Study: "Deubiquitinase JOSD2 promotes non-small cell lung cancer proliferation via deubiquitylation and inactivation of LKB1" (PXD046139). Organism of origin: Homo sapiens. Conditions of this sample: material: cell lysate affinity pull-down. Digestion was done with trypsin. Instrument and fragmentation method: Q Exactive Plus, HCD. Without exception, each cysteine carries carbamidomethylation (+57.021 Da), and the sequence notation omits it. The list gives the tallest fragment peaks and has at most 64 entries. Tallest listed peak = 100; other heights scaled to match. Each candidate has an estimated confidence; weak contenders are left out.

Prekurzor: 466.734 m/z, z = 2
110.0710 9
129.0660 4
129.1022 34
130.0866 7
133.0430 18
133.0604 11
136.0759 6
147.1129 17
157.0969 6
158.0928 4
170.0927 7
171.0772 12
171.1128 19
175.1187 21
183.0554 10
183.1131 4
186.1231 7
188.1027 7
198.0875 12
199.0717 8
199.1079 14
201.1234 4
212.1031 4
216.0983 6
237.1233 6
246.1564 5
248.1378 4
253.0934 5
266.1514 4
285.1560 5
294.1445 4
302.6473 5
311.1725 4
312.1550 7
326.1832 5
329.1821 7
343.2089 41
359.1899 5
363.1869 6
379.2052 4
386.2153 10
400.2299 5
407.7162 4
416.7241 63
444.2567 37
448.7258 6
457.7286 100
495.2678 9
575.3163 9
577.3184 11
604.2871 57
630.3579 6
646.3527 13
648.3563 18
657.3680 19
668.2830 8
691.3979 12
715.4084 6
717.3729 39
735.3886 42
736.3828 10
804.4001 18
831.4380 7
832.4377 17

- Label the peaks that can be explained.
  175.1187 -> y1, 246.1564 -> y2, 343.2089 -> y3, 444.2567 -> y4, 604.2871 -> y5, 302.6473 -> y5 2+, 717.3729 -> y6, 359.1899 -> y6 2+, 804.4001 -> y7, 216.0983 -> b2, 329.1821 -> b3, 158.0928 -> y1-NH3, 326.1832 -> y3-NH3, 198.0875 -> b2-H2O, 199.0717 -> b2-NH3, 311.1725 -> b3-H2O, 312.1550 -> b3-NH3, 188.1027 -> a2, 457.7286 -> parent-H2O 2+, 171.1128 -> int(TP-CO), 183.1131 -> int(SL-H2O), 199.1079 -> int(TP), 201.1234 -> int(SL), 133.0430 -> C(cam) immonium

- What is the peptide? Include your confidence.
  QSLCTPAR 0.99

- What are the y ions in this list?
  y1, y2, y3, y4, y5, y6 and y7.

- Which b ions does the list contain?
  b2 and b3.

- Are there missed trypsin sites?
  It has none.